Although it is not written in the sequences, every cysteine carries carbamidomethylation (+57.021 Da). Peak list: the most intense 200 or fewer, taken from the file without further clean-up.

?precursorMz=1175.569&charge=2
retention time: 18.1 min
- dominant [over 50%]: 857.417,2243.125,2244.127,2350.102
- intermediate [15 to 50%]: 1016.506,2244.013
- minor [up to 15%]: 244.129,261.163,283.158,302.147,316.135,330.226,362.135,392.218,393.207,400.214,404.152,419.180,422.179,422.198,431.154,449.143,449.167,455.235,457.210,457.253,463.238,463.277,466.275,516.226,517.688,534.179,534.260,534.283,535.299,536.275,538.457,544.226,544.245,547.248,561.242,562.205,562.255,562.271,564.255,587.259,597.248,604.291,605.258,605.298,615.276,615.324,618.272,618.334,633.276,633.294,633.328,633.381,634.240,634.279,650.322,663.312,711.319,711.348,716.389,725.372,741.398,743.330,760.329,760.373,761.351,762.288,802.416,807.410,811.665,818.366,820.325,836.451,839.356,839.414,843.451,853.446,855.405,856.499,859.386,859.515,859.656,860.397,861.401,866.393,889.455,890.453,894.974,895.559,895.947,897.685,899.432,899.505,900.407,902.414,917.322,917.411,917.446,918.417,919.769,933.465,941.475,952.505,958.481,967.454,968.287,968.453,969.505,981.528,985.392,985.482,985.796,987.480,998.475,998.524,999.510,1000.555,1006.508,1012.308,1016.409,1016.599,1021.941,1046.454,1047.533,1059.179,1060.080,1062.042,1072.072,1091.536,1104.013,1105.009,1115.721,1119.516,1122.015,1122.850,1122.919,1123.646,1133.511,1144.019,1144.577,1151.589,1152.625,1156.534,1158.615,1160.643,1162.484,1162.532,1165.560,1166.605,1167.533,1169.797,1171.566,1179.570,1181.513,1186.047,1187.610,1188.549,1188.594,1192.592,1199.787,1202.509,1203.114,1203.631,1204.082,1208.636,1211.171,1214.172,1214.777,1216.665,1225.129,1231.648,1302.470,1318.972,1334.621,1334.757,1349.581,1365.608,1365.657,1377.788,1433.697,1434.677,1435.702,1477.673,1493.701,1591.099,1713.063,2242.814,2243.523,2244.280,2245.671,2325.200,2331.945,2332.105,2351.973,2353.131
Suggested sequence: DVM(ox)SLAQGVVYWQPPEAAMNK
Probability: 0.99
Mods: oxidation on M3
Elemental formula: C104H160N26O32S2
Calculated mass: 2349.1133 Da
Intensity explained: 30%
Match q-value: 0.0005
Protein match: Os01g0178000 protein (P0509B06.2-1, A2ZPW5)
Protein positions: 31-51
Species: Oryza sativa
Order taken from the database: D1-M3, A18-K21
Interpreted peaks: 463.238 (y4); 534.260 (y5); 663.312 (y6); 760.373 (y7); 857.417 (y8); 985.482 (y9); 1171.566 (y10); 1334.621 (y11); 1433.697 (y12); 362.135 (b3); 449.167 (b4); 562.255 (b5); 633.294 (b6); 761.351 (b7); 818.366 (b8); 917.446 (b9); 1016.506 (b10); 1179.570 (b11); 1365.657 (b12); 1493.701 (b13); 244.129 (y2-NH3); 839.414 (y8-H2O); 967.454 (y9-H2O); 431.154 (b4-H2O); 544.245 (b5-H2O); 615.276 (b6-H2O); 743.330 (b7-H2O); 853.446 (b9-CH4SO); 899.432 (b9-H2O); 900.407 (b9-NH3); 952.505 (b10-CH4SO); 1162.532 (b11-NH3); 605.298 (a6); 968.453 (y9-H2O M+1)

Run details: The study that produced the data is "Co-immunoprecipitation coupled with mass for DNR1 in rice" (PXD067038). The specimen is from Oryza sativa. Sample conditions: strain: Zhonghua 11; genotype: pAct::DNR1-Flag transgenic; treatment: anti-Flag co-immunoprecipitation of DNR1-Flag; extract: anti-Flag immunoprecipitate, gel band. Protease used: trypsin. Note that the data were acquired on autoflex with CID fragmentation.